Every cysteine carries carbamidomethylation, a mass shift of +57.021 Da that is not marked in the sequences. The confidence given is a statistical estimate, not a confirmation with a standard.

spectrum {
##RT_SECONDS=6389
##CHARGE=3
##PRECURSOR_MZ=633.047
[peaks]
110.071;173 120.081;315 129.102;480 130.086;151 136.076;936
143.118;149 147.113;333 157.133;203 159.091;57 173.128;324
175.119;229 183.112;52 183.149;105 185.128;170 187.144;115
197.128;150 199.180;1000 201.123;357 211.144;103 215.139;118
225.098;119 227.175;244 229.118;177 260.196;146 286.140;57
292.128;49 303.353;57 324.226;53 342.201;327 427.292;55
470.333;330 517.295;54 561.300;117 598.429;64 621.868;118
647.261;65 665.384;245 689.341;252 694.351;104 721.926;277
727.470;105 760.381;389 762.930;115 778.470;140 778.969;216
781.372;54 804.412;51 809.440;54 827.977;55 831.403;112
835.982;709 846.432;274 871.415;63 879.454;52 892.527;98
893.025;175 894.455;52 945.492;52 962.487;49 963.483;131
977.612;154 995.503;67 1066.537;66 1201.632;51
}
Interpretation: LIDIISHQHIEKPLLK 0.99
Formula: C88H149N23O23; Theoretical neutral mass: 1896.1197 Da; Matched intensity: 60%; Bond coverage: 13 of 15; Precursor neutral mass: 1896.119 Da; Order not shown by the fragments: H7-Q8, H9-I10
Marked peaks:
199.180 a2
835.982 y14(2+)
129.102 y1-H2O
201.123 int(IS)
147.113 y1
470.333 y4
342.201 b3
173.128 int(IS-CO)
721.926 y12(2+)
665.384 y11(2+)
227.175 b2
778.969 y13(2+) M+1
229.118 int(ID)
893.025 y15(2+) M+1
110.071 H immonium
977.612 y8
130.086 y1-NH3
260.196 y2
778.470 y13(2+)
225.098 int(SH)
621.868 y10(2+)
762.930 b13(2+)
187.144 y3(2+)
727.470 y6
183.149 int(PL-CO)
211.144 int(PL)
892.527 y15(2+)
598.429 y5
324.226 int(PLL)
183.112 int(IS-H2O)

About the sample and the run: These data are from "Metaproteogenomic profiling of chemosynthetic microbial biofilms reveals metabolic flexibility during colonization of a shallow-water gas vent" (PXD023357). Recorded for this sample: organism: microbial mat metagenome (Epsilon- and Gammaproteobacteria); material: filamentous microbial biofilm; setting: shallow-water marine gas vent, about 3 m depth; extract: total protein, Laemmli buffer and urea, in-gel trypsin digest; method: label-free nanoLC-MS/MS, C18, Q Exactive HF, data-dependent acquisition. Peptides were generated by digestion with trypsin.